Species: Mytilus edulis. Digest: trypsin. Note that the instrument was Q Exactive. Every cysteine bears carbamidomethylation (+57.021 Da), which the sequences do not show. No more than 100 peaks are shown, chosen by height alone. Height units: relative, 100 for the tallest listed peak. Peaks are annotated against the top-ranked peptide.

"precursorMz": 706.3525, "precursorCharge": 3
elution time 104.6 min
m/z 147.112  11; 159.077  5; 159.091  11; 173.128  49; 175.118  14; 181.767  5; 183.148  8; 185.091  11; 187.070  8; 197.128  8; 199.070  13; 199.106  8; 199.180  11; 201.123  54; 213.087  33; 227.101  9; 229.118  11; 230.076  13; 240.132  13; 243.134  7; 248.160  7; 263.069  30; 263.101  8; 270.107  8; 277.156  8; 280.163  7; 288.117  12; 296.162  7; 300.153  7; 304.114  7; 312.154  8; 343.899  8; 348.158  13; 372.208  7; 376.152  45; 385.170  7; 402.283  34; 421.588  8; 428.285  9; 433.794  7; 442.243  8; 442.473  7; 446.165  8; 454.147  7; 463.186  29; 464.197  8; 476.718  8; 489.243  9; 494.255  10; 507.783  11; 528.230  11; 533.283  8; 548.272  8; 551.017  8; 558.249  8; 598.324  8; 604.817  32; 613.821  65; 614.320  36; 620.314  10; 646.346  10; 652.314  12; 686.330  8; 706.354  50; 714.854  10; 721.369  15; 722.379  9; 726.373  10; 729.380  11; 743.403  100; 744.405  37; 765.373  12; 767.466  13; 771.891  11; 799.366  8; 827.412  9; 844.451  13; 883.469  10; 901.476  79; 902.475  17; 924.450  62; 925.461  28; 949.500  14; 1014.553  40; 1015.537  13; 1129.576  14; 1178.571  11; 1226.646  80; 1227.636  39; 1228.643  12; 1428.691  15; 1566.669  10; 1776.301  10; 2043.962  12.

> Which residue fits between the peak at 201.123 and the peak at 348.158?
The gap amounts to 147.035; the matching residue is methionine (M) with oxidation at residue mass 147.035.

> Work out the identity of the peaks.
175.118 y1
402.283 y3
646.346 y5
743.403 y6
372.208 y6^2+
844.451 y7
901.476 y8
1014.553 y9
507.783 y9^2+
1129.576 y10
1226.646 y11
613.821 y11^2+
1428.691 y13
714.854 y13^2+
201.123 b2
348.158 b3
463.186 b4
726.373 y6-17
827.412 y7-17
883.469 y8-18
604.817 y11-18^2+
558.249 b5-18
173.128 a2
706.354 precursor^3+
159.077 int GT
185.091 int DP-28
199.106 int TP
213.087 int DP
227.101 int PE
229.118 int DI
263.069 int M(+15.99)D
376.152 int LM(+15.99)D
385.170 int GTPE
614.320 y11^2+ isotope
744.405 y6 isotope
902.475 y8 isotope

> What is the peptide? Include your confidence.
#1 SLM(+15.99)DIISDPDLGTPEDKVR | secure

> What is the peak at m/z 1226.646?
The signal at m/z 1226.646 corresponds to y11, namely the last 11 residues (PDLGTPEDKVR), charge 1+.

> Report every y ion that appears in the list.
y1, y3, y5, y6, y7, y8, y9, y10, y11 and y13.

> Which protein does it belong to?
SCFD1 (MEDL_16854, A0A8S3R009), residues 424 to 442.